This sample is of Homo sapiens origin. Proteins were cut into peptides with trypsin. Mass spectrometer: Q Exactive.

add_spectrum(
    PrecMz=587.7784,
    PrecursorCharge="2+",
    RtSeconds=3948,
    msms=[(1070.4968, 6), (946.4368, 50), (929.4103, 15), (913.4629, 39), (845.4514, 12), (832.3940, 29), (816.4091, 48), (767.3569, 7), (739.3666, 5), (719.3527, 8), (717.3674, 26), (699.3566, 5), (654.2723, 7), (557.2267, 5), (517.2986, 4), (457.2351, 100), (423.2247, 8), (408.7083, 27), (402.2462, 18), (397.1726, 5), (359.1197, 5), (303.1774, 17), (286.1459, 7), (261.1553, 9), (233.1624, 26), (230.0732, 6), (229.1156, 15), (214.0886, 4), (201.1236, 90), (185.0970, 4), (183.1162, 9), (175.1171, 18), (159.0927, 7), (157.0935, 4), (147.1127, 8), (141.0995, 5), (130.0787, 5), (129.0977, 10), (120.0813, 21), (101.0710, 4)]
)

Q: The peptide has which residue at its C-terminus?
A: That is arginine (R).

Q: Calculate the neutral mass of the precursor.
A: That works out to 1173.542 Da: (m/z − 1.00728) × 2.

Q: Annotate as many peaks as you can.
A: 175.1171 (y1 +R); 303.1774 (y2 +Q); 402.2462 (y3 +V); 717.3674 (y5 +EW); 832.3940 (y6 +D); 946.4368 (y7 +N); 229.1156 (b2 +DL); 699.3566 (y5-H2O); 929.4103 (y7-NH3); 201.1236 (a2); 359.1197 (int(NDE)); 101.0710 (imm(Q)); 159.0927 (imm(W))

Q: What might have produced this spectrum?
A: DLNDEWVQR, probability 99%

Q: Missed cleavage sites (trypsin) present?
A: Missed sites: 0.

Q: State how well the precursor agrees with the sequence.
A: The error is +0.7 ppm, given a calculated m/z of 587.7780.

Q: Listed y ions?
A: y1, y2, y3, y5, y6 and y7.